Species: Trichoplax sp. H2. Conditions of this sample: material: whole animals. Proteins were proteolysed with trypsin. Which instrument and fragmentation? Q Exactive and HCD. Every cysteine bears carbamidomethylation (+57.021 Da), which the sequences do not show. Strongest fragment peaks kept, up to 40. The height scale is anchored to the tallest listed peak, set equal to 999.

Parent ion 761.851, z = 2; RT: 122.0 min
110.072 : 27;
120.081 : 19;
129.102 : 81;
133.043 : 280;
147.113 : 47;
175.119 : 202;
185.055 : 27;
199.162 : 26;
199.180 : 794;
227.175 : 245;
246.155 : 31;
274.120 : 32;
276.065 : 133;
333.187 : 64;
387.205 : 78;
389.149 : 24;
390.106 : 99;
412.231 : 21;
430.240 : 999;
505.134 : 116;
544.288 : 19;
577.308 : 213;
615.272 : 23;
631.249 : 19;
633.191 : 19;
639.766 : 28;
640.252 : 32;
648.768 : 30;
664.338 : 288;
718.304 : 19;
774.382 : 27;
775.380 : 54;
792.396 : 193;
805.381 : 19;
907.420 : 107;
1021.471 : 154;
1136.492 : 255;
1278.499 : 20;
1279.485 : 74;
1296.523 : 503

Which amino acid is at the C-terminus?
Residue: arginine (R).

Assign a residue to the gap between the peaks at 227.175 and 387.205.
That is a gap of 160.030, so it matches cysteine (C) with carbamidomethylation (residue mass 160.031).

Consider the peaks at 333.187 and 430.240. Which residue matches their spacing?
Peak-to-peak difference 97.053; matches proline (P), residue mass 97.053.

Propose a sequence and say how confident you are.
IICDNDQSFPSAR 99%

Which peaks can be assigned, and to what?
{"175.119": "y1", "246.155": "y2", "333.187": "y3", "430.240": "y4", "577.308": "y5", "664.338": "y6", "792.396": "y7", "907.420": "y8", "1021.471": "y9", "1136.492": "y10", "1296.523": "y11", "648.768": "y11(2+)", "227.175": "b2", "387.205": "b3", "412.231": "y4-18", "774.382": "y7-18", "639.766": "y11-18(2+)", "640.252": "y11-17(2+)", "199.180": "a2", "274.120": "internal IC", "276.065": "internal CD", "389.149": "internal ICD", "390.106": "internal CDN", "505.134": "internal CDND", "120.081": "Imm-F", "133.043": "Imm-C(cam)"}

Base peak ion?
Identity of m/z 430.240: y4 - the last 4 residues (PSAR), charge 1+.

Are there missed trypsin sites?
None.

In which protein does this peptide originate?
6-phosphogluconolactonase (TRIADDRAFT_23609, B3RVC2, Trichoplax adhaerens), residues 204 to 216.